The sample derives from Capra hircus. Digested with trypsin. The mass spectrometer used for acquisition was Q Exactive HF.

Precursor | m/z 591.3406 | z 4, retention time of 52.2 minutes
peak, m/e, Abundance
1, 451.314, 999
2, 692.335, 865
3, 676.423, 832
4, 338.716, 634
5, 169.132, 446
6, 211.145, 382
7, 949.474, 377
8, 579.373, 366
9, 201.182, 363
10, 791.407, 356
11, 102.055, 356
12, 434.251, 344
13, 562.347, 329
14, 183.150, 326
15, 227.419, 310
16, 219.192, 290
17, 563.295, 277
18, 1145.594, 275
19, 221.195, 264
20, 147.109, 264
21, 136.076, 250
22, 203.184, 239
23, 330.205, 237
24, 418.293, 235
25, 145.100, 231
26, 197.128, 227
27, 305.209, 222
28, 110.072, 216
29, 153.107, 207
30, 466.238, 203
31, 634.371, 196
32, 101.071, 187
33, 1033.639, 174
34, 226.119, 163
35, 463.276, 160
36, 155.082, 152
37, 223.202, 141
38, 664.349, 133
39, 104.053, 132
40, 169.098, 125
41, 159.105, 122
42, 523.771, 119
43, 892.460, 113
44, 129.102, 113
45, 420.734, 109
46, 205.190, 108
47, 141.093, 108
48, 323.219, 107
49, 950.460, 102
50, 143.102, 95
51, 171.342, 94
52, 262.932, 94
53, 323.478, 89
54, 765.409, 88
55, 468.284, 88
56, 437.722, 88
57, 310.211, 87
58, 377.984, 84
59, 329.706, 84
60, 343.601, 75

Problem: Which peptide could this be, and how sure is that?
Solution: (itraq8)-EEEVTGPVIAPLFPQK(itraq8) - 99%

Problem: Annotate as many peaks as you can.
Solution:
y1	451.314
b3	692.335
y3	676.423
y3++	338.716
int PV-CO	169.132
int PL	211.145
b6	949.474
y2	579.373
b4	791.407
immonium E	102.055
b1	434.251
y2-NH3	562.347
int PL-CO	183.150
b2	563.295
b8	1145.594
y3-NH3++	330.205
int PV	197.128
cleaved tag	305.209
immonium Q	101.071
y6	1033.639
int PQ	226.119
int GP	155.082
a3	664.349
b5	892.460
int PVI	310.211